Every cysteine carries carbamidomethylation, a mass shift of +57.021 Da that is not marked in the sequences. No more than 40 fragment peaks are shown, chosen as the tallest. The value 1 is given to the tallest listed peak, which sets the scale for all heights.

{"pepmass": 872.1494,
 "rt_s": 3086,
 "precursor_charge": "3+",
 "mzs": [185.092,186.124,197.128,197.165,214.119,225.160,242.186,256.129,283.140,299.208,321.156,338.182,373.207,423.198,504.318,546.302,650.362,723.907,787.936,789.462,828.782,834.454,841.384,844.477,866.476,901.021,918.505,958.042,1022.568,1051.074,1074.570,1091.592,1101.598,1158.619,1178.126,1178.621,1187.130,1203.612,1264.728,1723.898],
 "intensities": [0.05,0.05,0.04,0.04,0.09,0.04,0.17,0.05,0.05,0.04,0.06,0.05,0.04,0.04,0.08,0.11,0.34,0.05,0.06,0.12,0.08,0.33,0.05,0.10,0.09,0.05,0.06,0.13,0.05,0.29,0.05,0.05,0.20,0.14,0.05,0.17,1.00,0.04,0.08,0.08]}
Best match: IKGNTGENLLQLLEGRLDNVVYR
How sure: near certain
Elemental formula: C114H192N34O36; Precursor error: +1.0 ppm; Share of listed intensity explained: 81%; Backbone bonds with an ion: 14 of 22; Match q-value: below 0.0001; Protein's organism: Aliivibrio salmonicida; Neutral mass: 2613.426 Da
Matched peaks: 338.182 is y(2); 650.362 is y(5); 1091.592 is y(9); 546.302 is y(9)++; 723.907 is y(12)++; 787.936 is y(13)++; 844.477 is y(14)++; 901.021 is y(15)++; 958.042 is y(16)++; 1022.568 is y(17)++; 1051.074 is y(18)++; 1101.598 is y(19)++; 1158.619 is y(20)++; 1187.130 is y(21)++; 834.454 is y(22)+++; 242.186 is b(2); 299.208 is b(3); 321.156 is y(2)-NH3; 1074.570 is y(9)-NH3; 1203.612 is y(10)-NH3; 1178.126 is y(21)-H2O++; 1178.621 is y(21)-NH3++; 225.160 is b(2)-NH3; 866.476 is parent-NH3+++; 186.124 is internal KG; 214.119 is internal NV

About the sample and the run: Sample origin: Aliivibrio salmonicida LFI1238. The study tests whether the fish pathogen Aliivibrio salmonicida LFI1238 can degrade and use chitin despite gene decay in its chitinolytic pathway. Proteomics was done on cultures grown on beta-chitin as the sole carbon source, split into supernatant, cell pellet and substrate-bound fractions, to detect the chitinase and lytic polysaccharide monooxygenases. Sample conditions: strain: LFI1238; medium: minimal medium with 1% beta-chitin as sole carbon source; time: mid-exponential phase. Proteins were cut into peptides with trypsin. MS2 spectra: HCD, acquired on Q Exactive.